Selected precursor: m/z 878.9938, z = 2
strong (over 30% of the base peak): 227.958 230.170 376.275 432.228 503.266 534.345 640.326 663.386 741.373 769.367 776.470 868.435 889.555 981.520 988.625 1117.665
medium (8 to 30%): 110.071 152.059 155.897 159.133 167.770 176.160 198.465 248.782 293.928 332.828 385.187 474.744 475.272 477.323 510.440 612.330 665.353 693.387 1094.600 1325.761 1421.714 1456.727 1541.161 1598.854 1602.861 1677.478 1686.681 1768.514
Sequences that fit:
1. [+229.1629]-SDAHEVLIEGTK[+229.1629], probability 0.99
PTMs: a TMT 6/10/11-plex tag on the N-terminus and a TMT 6/10/11-plex tag on K12; Formula: C71[13C]8H131N17[15N]2O25; Theoretical neutral mass: 1755.9773 Da; Error: -2.4 ppm; Intensity explained: 72%; Backbone bonds with an ion: 10 of 11; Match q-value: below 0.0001; Protein's organism: Drosophila melanogaster; Precursor neutral mass: 1755.973 Da; Order taken from the database: S1-D2
Peak annotations:
| m/z | ion |
|---|---|
| 110.071 | imm H |
| 230.170 | cleaved tag |
| 376.275 | y1 |
| 432.228 | b2 |
| 475.272 | a3 |
| 477.323 | y2 |
| 503.266 | b3 |
| 534.345 | y3 |
| 612.330 | b9++ |
| 640.326 | b4 |
| 663.386 | y4 |
| 741.373 | a5 |
| 769.367 | b5 |
| 776.470 | y5 |
| 868.435 | b6 |
| 889.555 | y6 |
| 981.520 | b7 |
| 988.625 | y7 |
| 1094.600 | b8 |
| 1117.665 | y8 |
| 1325.761 | y10 |

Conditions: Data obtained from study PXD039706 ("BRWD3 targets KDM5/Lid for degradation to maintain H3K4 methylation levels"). Sample species: Drosophila melanogaster. Sample conditions: material: embryos; time: 18-24 h after egg laying; extract: anti-HA immunoprecipitation; mixed conditions: BRWD3-HA IP and Oregon-R control IP, 3 replicates each. The digest was prepared with trypsin. The fragmentation method was HCD, and the measurements were made on Orbitrap Fusion.